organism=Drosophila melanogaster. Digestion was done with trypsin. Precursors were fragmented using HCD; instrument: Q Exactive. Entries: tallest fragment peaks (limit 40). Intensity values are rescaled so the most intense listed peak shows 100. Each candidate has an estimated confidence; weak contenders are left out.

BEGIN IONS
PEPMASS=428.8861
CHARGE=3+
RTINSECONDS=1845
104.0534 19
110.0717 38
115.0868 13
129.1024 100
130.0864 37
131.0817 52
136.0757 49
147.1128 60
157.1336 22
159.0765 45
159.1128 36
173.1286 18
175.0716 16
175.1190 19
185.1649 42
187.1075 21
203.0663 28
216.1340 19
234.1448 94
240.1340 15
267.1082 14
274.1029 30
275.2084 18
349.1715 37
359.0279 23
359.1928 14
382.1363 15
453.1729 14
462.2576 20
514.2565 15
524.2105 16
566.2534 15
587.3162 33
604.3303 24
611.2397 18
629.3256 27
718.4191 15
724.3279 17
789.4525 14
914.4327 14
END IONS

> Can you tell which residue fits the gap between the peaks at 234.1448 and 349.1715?
The separation is 115.0267, consistent with asparagine (N) with deamidation at residue mass 115.0269.

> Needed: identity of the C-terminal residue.
Lysine, written K.

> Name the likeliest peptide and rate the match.
VSAADEHIIN(deam)SK
Probability: 0.99

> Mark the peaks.
129.1024 -> y(1)-H2O | 234.1448 -> y(2) | 147.1128 -> y(1) | 110.0717 -> immonium H | 130.0864 -> y(1)-NH3 | 349.1715 -> y(3) | 159.1128 -> a(2) | 187.1075 -> b(2) | 462.2576 -> y(4) | 216.1340 -> y(2)-H2O | 382.1363 -> int(DEH) | 514.2565 -> y(9)++ | 240.1340 -> b(3)-H2O | 453.1729 -> int(ADEH)

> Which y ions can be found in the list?
y1, y2, y3, y4 and y9.

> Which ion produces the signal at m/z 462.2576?
It is y(4) at m/z 462.2576: the last 4 residues (INSK), charge 1+.

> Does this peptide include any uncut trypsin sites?
No, none.